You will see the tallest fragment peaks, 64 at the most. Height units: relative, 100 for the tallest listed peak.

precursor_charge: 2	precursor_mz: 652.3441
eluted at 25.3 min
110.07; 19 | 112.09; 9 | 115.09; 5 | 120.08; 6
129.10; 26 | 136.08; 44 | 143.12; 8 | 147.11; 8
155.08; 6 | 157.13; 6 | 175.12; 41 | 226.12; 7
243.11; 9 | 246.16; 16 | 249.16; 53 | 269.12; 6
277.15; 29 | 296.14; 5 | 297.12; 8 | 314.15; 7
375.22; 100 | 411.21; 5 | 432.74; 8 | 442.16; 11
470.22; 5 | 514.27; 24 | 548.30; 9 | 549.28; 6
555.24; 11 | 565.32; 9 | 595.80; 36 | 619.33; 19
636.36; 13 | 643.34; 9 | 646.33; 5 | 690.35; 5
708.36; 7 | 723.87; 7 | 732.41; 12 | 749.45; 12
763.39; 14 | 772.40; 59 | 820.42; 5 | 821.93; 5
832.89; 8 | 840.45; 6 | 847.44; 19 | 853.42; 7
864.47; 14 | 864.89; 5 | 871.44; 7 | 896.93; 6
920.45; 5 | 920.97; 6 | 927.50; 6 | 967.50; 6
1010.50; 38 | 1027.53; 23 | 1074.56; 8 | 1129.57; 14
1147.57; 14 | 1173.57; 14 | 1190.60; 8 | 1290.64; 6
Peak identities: 375.22 y6(2+), 249.16 a2, 136.08 immonium Y, 175.12 y1, 1010.50 y8-NH3, 595.80 y9(2+), 277.15 b2, 514.27 y8(2+), 1027.53 y8, 847.44 y7-NH3, 619.33 y5-NH3, 1173.57 y9-NH3, 1129.57 b9, 864.47 y7, 636.36 y5, 732.41 y6-NH3, 555.24 b4, 442.16 int YYD, 548.30 y4-NH3, 643.34 precursor-H2O(2+), 112.09 immonium R-NH3, 565.32 y4, 432.74 y7(2+), 1190.60 y9
Hits:
  IYYDLAAYRR, probability 99%
Modifications: none
Formula: C61H90N16O16
Intensity explained: 61%
Protein match: oxoglutarate dehydrogenase (succinyl-transferring) (Amuc_1693, B2UM67)
Location: 811-820
Likely interfering peptide: ANGAVPGVTDFSHTLDRAK (3+), giving 147.11 y1, 243.11 b3, 314.15 b4, 927.50 y8, 1290.64 y11

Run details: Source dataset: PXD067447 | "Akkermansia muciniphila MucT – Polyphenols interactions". Sample source (organism): Akkermansia muciniphila ATCC BAA-835. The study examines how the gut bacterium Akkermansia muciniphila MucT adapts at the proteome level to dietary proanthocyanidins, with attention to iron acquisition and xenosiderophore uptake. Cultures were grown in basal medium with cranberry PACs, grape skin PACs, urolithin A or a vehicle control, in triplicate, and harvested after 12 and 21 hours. Conditions of this sample: strain: MucT (ATCC BAA-835); material: cells; medium: basal medium; treatment: vehicle control; time: 21 h. Protein digestion was performed with trypsin. Peptides were fragmented with HCD and the spectra were recorded on Orbitrap Exploris 480.